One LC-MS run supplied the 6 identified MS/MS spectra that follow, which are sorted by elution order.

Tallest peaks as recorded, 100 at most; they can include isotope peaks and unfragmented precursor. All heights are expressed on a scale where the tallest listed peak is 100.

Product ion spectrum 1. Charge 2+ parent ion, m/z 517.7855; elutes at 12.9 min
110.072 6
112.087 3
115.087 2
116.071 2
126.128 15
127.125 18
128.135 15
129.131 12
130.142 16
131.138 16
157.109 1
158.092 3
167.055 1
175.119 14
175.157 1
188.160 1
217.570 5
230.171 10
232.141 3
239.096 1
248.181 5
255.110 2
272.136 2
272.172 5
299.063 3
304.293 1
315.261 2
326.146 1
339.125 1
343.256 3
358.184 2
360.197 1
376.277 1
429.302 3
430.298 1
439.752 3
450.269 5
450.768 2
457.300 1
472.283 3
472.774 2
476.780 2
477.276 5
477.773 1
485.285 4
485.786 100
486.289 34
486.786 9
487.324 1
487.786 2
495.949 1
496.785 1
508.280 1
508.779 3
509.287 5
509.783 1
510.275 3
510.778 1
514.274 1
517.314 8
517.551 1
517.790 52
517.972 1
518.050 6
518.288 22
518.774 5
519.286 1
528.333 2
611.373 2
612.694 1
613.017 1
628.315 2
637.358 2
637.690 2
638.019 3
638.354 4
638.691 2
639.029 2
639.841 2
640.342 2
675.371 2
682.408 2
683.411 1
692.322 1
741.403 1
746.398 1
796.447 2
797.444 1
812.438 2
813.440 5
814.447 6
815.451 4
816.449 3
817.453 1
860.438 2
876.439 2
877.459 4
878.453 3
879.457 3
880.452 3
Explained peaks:
y1: 175.12
y3: 360.20
y6: 692.32
b1: 343.26
b2: 457.30
b3: 528.33
b4: 675.37
b5: 746.40
b6: 860.44
y1-H2O: 157.11
y1-NH3: 158.09
y2-NH3: 272.14
y5-CH4SO: 514.27
y6-CH4SO: 628.32
b4-CH4SO: 611.37
b5-CH4SO: 682.41
a1: 315.26
a2: 429.30
precursor-CH4SO²⁺: 485.79
precursor-H2O²⁺: 508.78
imm R-NH3: 112.09
tag ion: 230.17
reporter ion: 126.13
reporter ion: 127.13
reporter ion: 128.14
reporter ion: 129.13
reporter ion: 130.14
reporter ion: 131.14
precursor-CH4SO²⁺ iso1: 486.29
precursor-CH4SO²⁺ iso2: 486.79
b5-CH4SO iso1: 683.41
Best hit: [TMT6plex]-LNAM[Oxidation]ANR, highly likely
Error: +2.2 ppm

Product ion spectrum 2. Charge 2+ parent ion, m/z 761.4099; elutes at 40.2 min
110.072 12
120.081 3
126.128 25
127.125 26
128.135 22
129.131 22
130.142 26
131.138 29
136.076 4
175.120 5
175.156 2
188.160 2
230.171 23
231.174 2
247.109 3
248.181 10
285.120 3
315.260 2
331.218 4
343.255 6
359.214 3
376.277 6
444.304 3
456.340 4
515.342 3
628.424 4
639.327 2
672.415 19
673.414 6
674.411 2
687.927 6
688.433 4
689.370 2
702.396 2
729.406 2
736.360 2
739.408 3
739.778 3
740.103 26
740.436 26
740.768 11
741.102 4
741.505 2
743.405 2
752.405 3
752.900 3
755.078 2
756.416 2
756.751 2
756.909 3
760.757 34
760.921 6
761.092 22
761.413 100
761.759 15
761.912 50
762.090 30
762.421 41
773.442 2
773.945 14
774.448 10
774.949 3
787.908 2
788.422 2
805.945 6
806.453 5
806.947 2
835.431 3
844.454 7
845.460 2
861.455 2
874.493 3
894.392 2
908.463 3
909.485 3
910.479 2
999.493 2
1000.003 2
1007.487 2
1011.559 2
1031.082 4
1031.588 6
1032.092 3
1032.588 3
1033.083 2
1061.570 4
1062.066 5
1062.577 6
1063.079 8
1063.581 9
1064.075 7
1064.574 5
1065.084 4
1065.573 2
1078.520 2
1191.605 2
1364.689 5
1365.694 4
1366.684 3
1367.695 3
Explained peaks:
y1: 175.12
y7: 894.39
y8: 1007.49
y9: 1078.52
y10: 1191.61
b1: 331.22
b2: 444.30
b3: 515.34
b4: 628.42
b5: 741.51
precursor-H2O²⁺: 752.41
precursor²⁺: 761.41
tag ion: 230.17
reporter ion: 126.13
reporter ion: 127.13
reporter ion: 128.14
reporter ion: 129.13
reporter ion: 130.14
reporter ion: 131.14
tag ion iso1: 231.17
precursor²⁺ iso1: 761.91
Best hit: [TMT6plex]-TLALLQTGC[Carbamidomethyl]C[Carbamidomethyl]R, highly likely
Error: +3.0 ppm; Source protein: 5-cytosine rRNA methyltransferase NSUN4 (Nsun4, D4A099)

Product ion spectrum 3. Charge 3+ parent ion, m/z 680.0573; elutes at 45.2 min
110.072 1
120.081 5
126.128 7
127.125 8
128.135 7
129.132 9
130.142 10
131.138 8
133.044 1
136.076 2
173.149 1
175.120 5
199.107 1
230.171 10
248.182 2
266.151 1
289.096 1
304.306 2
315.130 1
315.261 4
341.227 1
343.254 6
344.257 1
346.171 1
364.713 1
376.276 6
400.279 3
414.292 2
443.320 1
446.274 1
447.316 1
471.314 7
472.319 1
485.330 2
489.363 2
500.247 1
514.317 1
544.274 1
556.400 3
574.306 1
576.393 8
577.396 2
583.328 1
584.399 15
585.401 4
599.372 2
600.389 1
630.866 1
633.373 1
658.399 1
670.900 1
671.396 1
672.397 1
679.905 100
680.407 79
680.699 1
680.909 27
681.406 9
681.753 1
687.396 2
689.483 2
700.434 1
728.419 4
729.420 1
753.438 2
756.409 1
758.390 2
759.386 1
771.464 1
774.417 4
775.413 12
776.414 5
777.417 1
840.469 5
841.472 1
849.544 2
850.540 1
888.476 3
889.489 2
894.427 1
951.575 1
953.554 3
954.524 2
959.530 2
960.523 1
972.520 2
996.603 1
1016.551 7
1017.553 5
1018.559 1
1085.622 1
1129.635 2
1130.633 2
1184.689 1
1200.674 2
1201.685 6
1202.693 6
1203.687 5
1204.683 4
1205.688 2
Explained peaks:
y1: 175.12
y4: 446.27
y5: 583.33
y7: 753.44
y8: 840.47
y9: 953.55
b3: 574.31
b4: 687.40
b5: 774.42
b7: 972.52
b8: 1085.62
b5-H2O: 756.41
b7-H2O: 954.52
imm H: 110.07
tag ion: 230.17
reporter ion: 126.13
reporter ion: 127.13
reporter ion: 128.14
reporter ion: 129.13
reporter ion: 130.14
reporter ion: 131.14
y8 iso1: 841.47
Best hit: [TMT6plex]-DQTLSPTIISGLHSIAR, almost certain
Error: +3.9 ppm; Source protein: Protein transport protein Sec31A (Sec31a, Q9Z2Q1)

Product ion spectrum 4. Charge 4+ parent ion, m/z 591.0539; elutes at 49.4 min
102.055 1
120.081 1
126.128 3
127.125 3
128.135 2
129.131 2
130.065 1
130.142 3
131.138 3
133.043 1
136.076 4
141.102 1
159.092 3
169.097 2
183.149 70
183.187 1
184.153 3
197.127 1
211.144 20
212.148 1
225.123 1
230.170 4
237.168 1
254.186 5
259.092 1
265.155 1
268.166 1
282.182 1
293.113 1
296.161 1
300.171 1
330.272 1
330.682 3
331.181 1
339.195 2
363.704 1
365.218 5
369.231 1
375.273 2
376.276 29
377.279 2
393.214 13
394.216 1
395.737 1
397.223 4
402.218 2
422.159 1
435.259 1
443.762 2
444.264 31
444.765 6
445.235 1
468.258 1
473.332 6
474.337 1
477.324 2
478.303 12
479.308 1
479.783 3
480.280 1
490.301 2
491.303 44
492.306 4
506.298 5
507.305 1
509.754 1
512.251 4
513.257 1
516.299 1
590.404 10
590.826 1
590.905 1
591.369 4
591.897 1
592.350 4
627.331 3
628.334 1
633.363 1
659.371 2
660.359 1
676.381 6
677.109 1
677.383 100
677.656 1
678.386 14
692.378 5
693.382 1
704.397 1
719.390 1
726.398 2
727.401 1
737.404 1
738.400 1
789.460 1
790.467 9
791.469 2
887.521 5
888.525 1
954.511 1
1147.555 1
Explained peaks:
y1: 376.28
y2: 473.33
y2²⁺: 237.17
y3: 633.36
y4: 704.40
b2: 402.22
b4: 627.33
b5: 726.40
b8: 1147.56
imm E: 102.06
imm F: 120.08
imm C(cam): 133.04
imm Y: 136.08
tag ion: 230.17
reporter ion: 126.13
reporter ion: 127.13
reporter ion: 128.14
reporter ion: 129.13
reporter ion: 130.14
reporter ion: 131.14
y1 iso1: 377.28
y2 iso1: 474.34
b4 iso1: 628.33
b5 iso1: 727.40
Best hit: [TMT6plex]-GDPQVYEELFSYAC[Carbamidomethyl]PK[TMT6plex], highly likely
Error: +4.3 ppm; Source protein: Eukaryotic translation initiation factor 3 subunit L (Eif3l, A0A8I5ZLD0)

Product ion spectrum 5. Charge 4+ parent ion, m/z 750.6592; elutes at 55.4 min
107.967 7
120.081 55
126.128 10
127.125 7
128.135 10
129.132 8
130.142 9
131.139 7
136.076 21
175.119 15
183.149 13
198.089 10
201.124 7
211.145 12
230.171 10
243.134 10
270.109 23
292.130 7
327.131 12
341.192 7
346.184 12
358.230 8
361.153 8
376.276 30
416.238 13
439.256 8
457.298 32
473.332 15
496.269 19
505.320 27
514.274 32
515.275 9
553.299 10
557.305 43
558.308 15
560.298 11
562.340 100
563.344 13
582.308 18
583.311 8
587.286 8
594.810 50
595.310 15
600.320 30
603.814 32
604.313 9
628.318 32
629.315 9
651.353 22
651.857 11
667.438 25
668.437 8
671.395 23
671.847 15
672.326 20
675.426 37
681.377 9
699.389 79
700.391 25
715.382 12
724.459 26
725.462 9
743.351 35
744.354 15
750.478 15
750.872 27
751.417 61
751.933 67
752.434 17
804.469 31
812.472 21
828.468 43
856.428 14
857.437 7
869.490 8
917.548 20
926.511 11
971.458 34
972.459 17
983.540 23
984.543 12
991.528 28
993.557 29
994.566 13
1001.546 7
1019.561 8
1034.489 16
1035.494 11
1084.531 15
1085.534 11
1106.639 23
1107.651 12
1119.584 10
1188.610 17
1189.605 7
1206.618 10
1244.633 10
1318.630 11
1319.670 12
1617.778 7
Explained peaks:
y1: 175.12
y5: 557.31
y6: 672.33
y10: 1034.49
y12: 1244.63
b1: 358.23
b2: 457.30
b4: 667.44
b5: 724.46
b8: 993.56
b9: 1106.64
int GPD: 270.11
int GSF: 292.13
int GPDG: 327.13
int PLLD: 439.26
int PLLDGG: 553.30
imm F: 120.08
tag ion: 230.17
reporter ion: 126.13
reporter ion: 127.13
reporter ion: 128.14
reporter ion: 129.13
reporter ion: 130.14
reporter ion: 131.14
y5 iso1: 558.31
b4 iso1: 668.44
b5 iso1: 725.46
b8 iso1: 994.57
y10 iso1: 1035.49
b9 iso1: 1107.65
Best hit: [TMT6plex]-QVPLGPDGLPLLDGGPPLGSFADGPLDR, almost certain
Error: +3.7 ppm
Apparently also in the isolation window: [TMT6plex]-GEPSVIGGGPGFVADLSFLDLDNPAGNR [z=4] - y3 346.18, b2 416.24, y5 514.27, b4 600.32, y6 628.32, b5 699.39, b6 812.47, y8 856.43, b7 869.49, b8 926.51, y9 971.46, b9 983.54

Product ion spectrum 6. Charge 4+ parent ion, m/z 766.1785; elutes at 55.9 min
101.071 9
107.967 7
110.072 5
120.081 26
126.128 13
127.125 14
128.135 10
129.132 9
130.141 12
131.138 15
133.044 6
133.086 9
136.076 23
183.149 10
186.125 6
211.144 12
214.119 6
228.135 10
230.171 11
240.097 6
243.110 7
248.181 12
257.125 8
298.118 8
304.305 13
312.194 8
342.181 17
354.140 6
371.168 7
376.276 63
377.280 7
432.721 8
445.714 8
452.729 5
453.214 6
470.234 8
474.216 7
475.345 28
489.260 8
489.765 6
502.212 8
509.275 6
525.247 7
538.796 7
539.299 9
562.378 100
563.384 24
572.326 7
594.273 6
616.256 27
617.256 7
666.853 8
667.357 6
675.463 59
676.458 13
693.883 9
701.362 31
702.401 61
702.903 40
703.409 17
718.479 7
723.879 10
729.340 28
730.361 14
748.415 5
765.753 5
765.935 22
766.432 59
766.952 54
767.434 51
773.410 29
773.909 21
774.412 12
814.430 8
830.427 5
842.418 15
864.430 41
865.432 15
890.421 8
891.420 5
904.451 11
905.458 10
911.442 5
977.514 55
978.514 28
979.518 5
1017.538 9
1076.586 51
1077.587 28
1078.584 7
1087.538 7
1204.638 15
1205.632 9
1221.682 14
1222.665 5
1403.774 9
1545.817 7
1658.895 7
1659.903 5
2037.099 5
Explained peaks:
y1: 376.28
y2: 475.35
y3: 562.38
y4: 675.46
y10²⁺: 702.40
b3: 572.33
b4: 701.36
b5: 864.43
b6: 977.51
b7: 1076.59
b8: 1204.64
b11: 1545.82
b12: 1658.90
y10-NH3²⁺: 693.88
int IP-CO: 183.15
int NV-CO: 186.13
int IP: 211.14
int NV: 214.12
int QV: 228.14
int QN: 243.11
int QQ: 257.13
int QNV: 342.18
int QQN: 371.17
int VQQN: 470.23
int PPFC[Carbamidomethyl]: 502.21
int PPFC[Carbamidomethyl]N: 616.26
int PPFC[Carbamidomethyl]NL: 729.34
imm Q: 101.07
imm F: 120.08
imm C(cam): 133.04
imm Y: 136.08
tag ion: 230.17
reporter ion: 126.13
reporter ion: 127.13
reporter ion: 128.14
reporter ion: 129.13
reporter ion: 130.14
reporter ion: 131.14
y1 iso1: 377.28
y3 iso1: 563.38
int PPFC[Carbamidomethyl]N iso1: 617.26
y10²⁺ iso1: 702.90
y10²⁺ iso2: 703.41
b5 iso1: 865.43
b6 iso1: 978.51
b6 iso2: 979.52
b7 iso1: 1077.59
b7 iso2: 1078.58
b8 iso1: 1205.63
b12 iso1: 1659.90
Best hit: [TMT6plex]-DQVEYLVQQNVIPPFC[Carbamidomethyl]NLLSVK[TMT6plex], almost certain
Error: +4.1 ppm; Source protein: Importin subunit alpha (Kpna3, Q56R18)

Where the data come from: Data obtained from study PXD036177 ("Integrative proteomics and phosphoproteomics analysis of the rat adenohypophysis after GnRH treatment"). The specimen is from Rattus norvegicus. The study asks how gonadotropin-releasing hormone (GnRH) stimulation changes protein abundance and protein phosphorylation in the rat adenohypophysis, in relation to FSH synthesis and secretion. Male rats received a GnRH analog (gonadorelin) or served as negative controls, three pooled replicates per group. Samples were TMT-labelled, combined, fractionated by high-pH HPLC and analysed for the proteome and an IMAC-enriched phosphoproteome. Recorded for this sample: material: adenohypophysis; multiplexed conditions: negative control and GnRH (gonadorelin) treated. Digestion: trypsin. Acquisition: HCD on Q Exactive HF.